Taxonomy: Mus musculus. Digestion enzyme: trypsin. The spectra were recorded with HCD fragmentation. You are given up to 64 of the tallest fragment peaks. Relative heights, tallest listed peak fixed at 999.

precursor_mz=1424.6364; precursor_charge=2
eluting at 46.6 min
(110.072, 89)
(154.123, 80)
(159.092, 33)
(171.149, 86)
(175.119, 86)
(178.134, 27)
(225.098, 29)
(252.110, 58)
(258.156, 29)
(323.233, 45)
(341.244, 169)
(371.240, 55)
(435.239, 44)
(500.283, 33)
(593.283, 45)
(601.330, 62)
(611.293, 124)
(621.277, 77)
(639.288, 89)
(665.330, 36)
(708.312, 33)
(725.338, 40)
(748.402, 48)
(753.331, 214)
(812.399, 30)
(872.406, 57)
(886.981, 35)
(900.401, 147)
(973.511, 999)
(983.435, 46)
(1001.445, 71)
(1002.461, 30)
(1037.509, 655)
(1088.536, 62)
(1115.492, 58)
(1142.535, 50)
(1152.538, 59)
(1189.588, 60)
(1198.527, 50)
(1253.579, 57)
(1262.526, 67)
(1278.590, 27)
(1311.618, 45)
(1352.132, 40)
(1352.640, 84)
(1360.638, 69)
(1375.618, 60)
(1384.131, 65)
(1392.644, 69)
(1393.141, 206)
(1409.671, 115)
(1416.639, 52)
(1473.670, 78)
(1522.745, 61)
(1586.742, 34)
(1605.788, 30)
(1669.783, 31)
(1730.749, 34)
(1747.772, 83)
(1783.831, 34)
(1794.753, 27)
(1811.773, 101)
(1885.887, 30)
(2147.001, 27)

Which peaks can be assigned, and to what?
110.072,imm. H
159.092,imm. W
175.119,y1
225.098,int SH
252.110,int HN
258.156,y2-CH4SO
371.240,y3-CH4SO
435.239,y3
500.283,y4-CH4SO
601.330,y5-CH4SO
611.293,a5
621.277,b5-H2O
639.288,b5
665.330,y5
708.312,b12-NH3^2
725.338,a6
748.402,y6-CH4SO
753.331,b6
812.399,y6
872.406,a7
900.401,b7
973.511,y8-CH4SO
983.435,b8-H2O
1001.445,b8
1037.509,y8
1088.536,y9-CH4SO
1115.492,b9
1152.538,y9
1189.588,y10-CH4SO
1198.527,b20-H2O^2
1253.579,y10
1262.526,b10
1311.618,b11-CH4SO
1375.618,b11
1392.644,parent-CH4SO^2
1393.141,parent-CH4SO^2 iso1
1409.671,y12-CH4SO
1416.639,y11
1473.670,y12
1586.742,y13
1669.783,y14-CH4SO
1747.772,b15-CH4SO
1783.831,y15-CH4SO
1794.753,b15-NH3
1811.773,b15

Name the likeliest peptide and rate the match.
  LDWSHNFTNM[Oxidation]LGYTDPQFTELM[Oxidation]R - 0.99

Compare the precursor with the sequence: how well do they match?
The error is -1.8 ppm relative to the theoretical m/z of 1424.6389.

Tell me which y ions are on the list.
y1, y3, y5, y6, y8, y9, y10, y11, y12 and y13.

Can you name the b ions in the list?
b5, b6, b7, b8, b9, b10, b11 and b15.

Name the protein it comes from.
Citrate synthase, mitochondrial (Cs, Q9CZU6), residues 234 to 256; number of other genes with the same peptide: 1.